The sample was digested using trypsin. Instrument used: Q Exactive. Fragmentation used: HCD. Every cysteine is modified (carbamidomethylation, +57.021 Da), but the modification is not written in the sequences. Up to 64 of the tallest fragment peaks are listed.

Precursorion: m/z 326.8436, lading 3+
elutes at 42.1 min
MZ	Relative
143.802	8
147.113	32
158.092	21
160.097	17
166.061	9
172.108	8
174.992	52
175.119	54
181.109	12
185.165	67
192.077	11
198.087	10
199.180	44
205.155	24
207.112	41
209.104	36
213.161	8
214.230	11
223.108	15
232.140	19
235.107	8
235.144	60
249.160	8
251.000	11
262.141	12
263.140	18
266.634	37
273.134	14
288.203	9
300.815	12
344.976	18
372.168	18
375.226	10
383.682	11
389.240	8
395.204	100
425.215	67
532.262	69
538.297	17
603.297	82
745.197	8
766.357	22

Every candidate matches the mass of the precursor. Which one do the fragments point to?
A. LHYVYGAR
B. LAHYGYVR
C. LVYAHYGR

The peptide is LVYAHYGR (C).

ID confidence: 99%
Peak labels:
y_1: 175.119
y_2: 232.140
y_3: 395.204
y_4: 532.262
y_4++: 266.634
y_5: 603.297
y_6: 766.357
y_6++: 383.682
b_2: 213.161
y_1-NH3: 158.092
a_2: 185.165
internal AH-CO: 181.109
internal YA-CO: 207.112
internal AH: 209.104
internal YA: 235.107
internal VY-CO: 235.144
internal VY: 263.140
internal YAH: 372.168